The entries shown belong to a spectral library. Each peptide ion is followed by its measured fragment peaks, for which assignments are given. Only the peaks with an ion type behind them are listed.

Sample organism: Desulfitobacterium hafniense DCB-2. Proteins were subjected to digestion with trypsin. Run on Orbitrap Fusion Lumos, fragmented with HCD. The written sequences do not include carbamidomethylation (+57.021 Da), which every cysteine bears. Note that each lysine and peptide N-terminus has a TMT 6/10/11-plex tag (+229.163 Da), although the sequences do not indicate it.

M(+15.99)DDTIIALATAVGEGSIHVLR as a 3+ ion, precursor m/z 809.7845
-----
1310.7327, 12 "y13 M+1"
1309.7291, 11 "y13"
1238.6923, 20 "y12"
1137.6440, 18 "y11"
1066.6073, 31 "y10"
1005.5193, 45 "b7"
967.5383, 56 "y9"
941.5204, 19 "b7-CH4SO"
934.4819, 23 "b6"
910.5162, 9 "y8"
870.4834, 14 "b6-CH4SO"
821.3972, 100 "b5"
793.4038, 5 "a5"
781.4730, 20 "y7"
757.3980, 18 "b5-CH4SO"
708.3126, 33 "b4"
690.3020, 8 "b4-H2O"
644.3137, 11 "b4-CH4SO"
607.2643, 7 "b3"
543.2656, 7 "b3-CH4SO"
524.3342, 7 "y4"
507.3077, 6 "y4-NH3"
288.2051, 5 "y2"
237.1364, 6 "int(HV)"
185.1298, 8 "int(IA)"
175.1202, 8 "y1"
173.0934, 5 "int(AT)"
157.1346, 5 "int(IA-CO)"
110.0721, 5 "immonium H"
-----
Assignment confidence: near certain

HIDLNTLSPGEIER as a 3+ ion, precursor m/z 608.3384
-----
1001.5333, 11 "y9"
923.5210, 12 "b6"
905.5103, 13 "b6-H2O"
900.4840, 19 "y8"
895.5256, 5 "a6"
822.4726, 30 "b5"
787.3997, 85 "y7"
769.3910, 5 "y7-H2O"
708.4295, 35 "b4"
700.3674, 99 "y6"
683.3405, 7 "y6-NH3"
603.3141, 38 "y5"
595.3446, 100 "b3"
546.2927, 7 "y4"
480.3170, 19 "b2"
462.2645, 10 "b6^2"
453.2595, 29 "b6-H2O^2"
417.2488, 15 "y3"
411.7405, 30 "b5^2"
397.2111, 6 "int(PGEI)"
371.1588, 7 "int(SPGE)"
367.2322, 44 "b1"
354.7186, 14 "b4^2"
350.6874, 23 "y6^2"
339.2371, 7 "a1"
298.1761, 62 "b3^2"
284.1262, 25 "int(PGE)"
230.1718, 20 "cleaved tag"
215.1405, 7 "int(TL)"
201.1248, 10 "int(LS)"
187.1454, 10 "int(TL-CO)"
175.1202, 32 "y1"
155.0827, 10 "int(PG)"
-----
Assignment confidence: near certain

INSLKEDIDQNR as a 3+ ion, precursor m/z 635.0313
-----
889.4070, 9 "y7"
781.4202, 14 "y11^2 M+1"
780.9194, 10 "y11^2"
760.3650, 11 "y6"
744.4370, 42 "b9^2 M+1"
743.9357, 39 "b9^2"
657.4191, 11 "b4"
645.3365, 43 "y5"
630.3805, 51 "b7^2 M+1"
629.8793, 50 "b7^2"
544.3342, 15 "b3"
507.8441, 9 "b5^2"
457.3010, 12 "b2"
417.2239, 86 "y3"
400.1971, 11 "y3-NH3"
343.2573, 16 "b1"
315.2620, 18 "a1"
272.1375, 11 "y2-NH3"
230.1720, 100 "cleaved tag"
175.1203, 35 "y1"
158.0937, 8 "y1-NH3"
-----
Assignment confidence: near certain

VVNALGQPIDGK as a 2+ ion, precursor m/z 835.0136
-----
1340.7789, 11 "y11"
1241.7104, 11 "y10"
1236.7236, 11 "b10"
1127.6707, 9 "y9"
1056.6334, 16 "y8"
943.5468, 30 "y7"
911.5571, 44 "b7"
883.5620, 17 "a7"
869.4984, 10 "y6-NH3"
826.4997, 8 "prec-NH3^2"
783.4976, 28 "b6"
758.4659, 93 "y5"
740.4555, 6 "y5-H2O"
726.4761, 28 "b5"
698.4806, 14 "a5"
613.3918, 52 "b4"
585.3964, 24 "a4"
548.3291, 20 "y3"
542.3543, 61 "b3"
514.3599, 6 "a3"
433.3008, 98 "y2"
428.3104, 33 "b2"
400.3153, 7 "a2"
376.2782, 10 "y1"
329.2411, 62 "b1"
326.1736, 8 "int(PID)"
301.2461, 36 "a1"
285.1578, 8 "int(VNA)"
230.1718, 100 "cleaved tag"
214.1202, 5 "int(VN)"
186.0886, 5 "int(NA)"
-----
Assignment confidence: near certain